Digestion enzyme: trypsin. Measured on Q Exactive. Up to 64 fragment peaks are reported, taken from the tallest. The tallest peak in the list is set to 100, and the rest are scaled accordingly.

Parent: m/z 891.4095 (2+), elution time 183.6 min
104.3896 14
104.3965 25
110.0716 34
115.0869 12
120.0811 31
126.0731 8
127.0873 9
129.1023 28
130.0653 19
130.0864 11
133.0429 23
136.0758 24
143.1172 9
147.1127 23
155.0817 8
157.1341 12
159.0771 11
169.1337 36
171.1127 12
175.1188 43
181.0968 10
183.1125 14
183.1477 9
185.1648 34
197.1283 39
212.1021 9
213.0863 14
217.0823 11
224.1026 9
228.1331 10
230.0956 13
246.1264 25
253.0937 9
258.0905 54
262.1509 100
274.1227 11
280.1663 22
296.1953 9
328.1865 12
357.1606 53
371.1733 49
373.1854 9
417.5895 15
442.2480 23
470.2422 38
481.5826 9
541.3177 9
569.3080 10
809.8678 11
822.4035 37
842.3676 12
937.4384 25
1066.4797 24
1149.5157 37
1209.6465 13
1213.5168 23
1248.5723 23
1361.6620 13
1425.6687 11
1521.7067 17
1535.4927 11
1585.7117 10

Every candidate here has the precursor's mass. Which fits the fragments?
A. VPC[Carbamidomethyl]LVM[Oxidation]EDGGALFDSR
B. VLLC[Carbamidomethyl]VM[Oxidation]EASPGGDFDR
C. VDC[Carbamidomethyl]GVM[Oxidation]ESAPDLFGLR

Option: A; peptide: VPC[Carbamidomethyl]LVM[Oxidation]EDGGALFDSR. Compare the matched b and y ions: 12 for A, 1 for B and 1 for C.

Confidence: 99%
Interpreted peaks: immonium F = 120.08, immonium C(cam) = 133.04, a2 = 169.13, y1 = 175.12, b2 = 197.13, y2 = 262.15, b3 = 357.16, int. PC[Carbamidomethyl]L = 371.17, a4 = 442.25, b4 = 470.24, a5 = 541.32, b5 = 569.31, y8 = 822.40, y9 = 937.44, y10 = 1066.48, y11-64 = 1149.52, y11 = 1213.52, y13-64 = 1361.66, y13 = 1425.67, y14-64 = 1521.71, y14 = 1585.71